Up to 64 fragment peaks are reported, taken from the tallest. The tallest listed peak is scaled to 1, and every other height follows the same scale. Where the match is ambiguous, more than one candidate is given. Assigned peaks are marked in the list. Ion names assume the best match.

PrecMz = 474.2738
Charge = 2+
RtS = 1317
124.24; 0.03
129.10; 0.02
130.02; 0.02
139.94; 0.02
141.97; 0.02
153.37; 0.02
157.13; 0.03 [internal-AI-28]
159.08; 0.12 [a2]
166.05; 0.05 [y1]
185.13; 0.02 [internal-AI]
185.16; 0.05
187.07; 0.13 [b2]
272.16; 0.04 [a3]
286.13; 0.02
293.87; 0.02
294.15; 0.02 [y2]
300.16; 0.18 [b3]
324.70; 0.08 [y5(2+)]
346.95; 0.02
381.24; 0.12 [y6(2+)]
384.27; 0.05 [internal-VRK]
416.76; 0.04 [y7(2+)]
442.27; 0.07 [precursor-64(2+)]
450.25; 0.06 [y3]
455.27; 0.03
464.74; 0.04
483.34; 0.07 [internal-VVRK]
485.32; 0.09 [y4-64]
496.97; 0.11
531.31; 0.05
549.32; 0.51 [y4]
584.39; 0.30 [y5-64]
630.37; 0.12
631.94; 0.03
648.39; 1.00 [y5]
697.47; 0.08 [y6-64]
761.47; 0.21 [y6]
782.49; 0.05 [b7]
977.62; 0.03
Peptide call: DAIVVRKM(ox) [99%]
Monoisotopic mass: 946.5270 Da
Intensity explained: 84%
Backbone bonds with an ion: 7 of 7
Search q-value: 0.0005
Measured neutral mass: 946.533 Da

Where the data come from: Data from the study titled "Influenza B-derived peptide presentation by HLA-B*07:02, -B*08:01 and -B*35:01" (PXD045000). Sample species: Homo sapiens. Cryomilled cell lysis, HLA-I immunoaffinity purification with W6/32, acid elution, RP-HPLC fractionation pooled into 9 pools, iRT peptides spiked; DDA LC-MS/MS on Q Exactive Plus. No protease was added before measurement.